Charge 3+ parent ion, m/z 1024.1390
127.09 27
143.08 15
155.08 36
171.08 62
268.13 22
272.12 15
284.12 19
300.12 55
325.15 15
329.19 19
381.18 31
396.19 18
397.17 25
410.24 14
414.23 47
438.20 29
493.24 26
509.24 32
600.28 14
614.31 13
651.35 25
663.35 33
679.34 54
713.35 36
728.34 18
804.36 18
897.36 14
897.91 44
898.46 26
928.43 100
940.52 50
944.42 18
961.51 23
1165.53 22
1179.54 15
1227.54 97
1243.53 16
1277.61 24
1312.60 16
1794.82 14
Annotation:
int P[+15.9949]GP: 268.13
int PGE: 284.12
int GEP[+15.9949]: 300.12
int GPP[+15.9949]G: 325.15
y3: 329.19
int P[+15.9949]GPP[+15.9949]: 381.18
int P[+15.9949]GPQ: 396.19
int PGEP[+15.9949]: 397.17
int P[+15.9949]GPP[+15.9949]G: 438.20
int P[+15.9949]GPP[+15.9949]GA: 509.24
int P[+15.9949]GPQGF: 600.28
y6: 614.31
a8: 651.35
b8: 679.34
y17++: 804.36
y10: 928.43
y13: 1227.54
Matches:
  GLP[+15.9949]GPP[+15.9949]GAP[+15.9949]GPQGFQGPPGEP[+15.9949]GEP[+15.9949]GGSGPMGPR - 0.40
Observed mass: 3069.395 Da

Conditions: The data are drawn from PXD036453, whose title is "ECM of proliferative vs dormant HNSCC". The study covers Homo sapiens and Mus musculus. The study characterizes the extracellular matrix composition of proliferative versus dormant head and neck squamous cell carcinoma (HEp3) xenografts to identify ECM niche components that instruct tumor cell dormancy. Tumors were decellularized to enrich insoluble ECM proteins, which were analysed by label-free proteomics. Conditions of this sample: strain: HEp3; material: tumor xenograft; health: head and neck squamous cell carcinoma; tumor state: proliferative; extract: decellularized ECM-enriched insoluble fraction. The peptides come from proteins digested with trypsin. What were the spectra measured on? LTQ Orbitrap Velos.